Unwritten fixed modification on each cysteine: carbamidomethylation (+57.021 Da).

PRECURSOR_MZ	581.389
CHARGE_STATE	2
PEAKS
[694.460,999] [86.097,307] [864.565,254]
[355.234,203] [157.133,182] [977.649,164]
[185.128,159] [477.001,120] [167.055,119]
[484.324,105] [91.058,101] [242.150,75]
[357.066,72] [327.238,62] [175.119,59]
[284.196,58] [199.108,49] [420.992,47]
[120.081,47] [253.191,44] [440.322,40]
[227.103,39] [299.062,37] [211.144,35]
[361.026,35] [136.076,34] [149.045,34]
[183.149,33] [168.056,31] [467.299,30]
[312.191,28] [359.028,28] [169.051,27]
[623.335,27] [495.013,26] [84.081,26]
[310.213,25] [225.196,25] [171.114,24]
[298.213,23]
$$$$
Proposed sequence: AILGLPIPVIR
Reliability: almost certain
Other contenders: nothing close
PTMs: none
Molecular formula: C56H100N14O12
Explained intensity: 71%
Bonds covered: 6 of 10
Protein: Formate-dependent phosphoribosylglycinamide formyltransferase (purT, Q9HXP3)
Protein positions: 306-316
Taxon: Pseudomonas aeruginosa
Measured neutral mass: 1160.763 Da
Stretches of unproven order: A1-I2, P6-I7, P8-I10
Explained peaks:
175.119 y1+ +R
484.324 y4+ +PVI
694.460 y6+ +PI
864.565 y8+ +GL
977.649 y9+ +L
185.128 b2+ +AI
298.213 b3+ +L
355.234 b4+ +G
467.299 y4-NH3+
157.133 a2+
327.238 a4+
171.114 internal-LG
183.149 internal-LP-CO
211.144 internal-LP
284.196 internal-ILG
310.213 internal-IPV
86.097 Imm-L/I

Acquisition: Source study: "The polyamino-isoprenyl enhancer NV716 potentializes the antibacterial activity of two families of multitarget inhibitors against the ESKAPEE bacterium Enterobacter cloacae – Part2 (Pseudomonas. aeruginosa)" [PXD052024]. Source organism: Pseudomonas aeruginosa BWHPSA046. Lysate (1 mg/mL) incubated with CyC32yne 200 µM or DMSO overnight; click reaction with desthiobiotin-PEG3-azide; acetone precipitation; streptavidin enrichment; in-gel trypsin digestion; nanoLC-MS/MS on Q Exactive Plus (HCD). The sample: strain: PAO1; material: total cell lysate; extract: streptavidin enrichment of desthiobiotin-clicked proteins. The sample was digested using trypsin. Mass spectrometer: Q Exactive Plus. Multiply charged fragments may be listed at their singly charged m/z, since the data were charge-deconvoluted.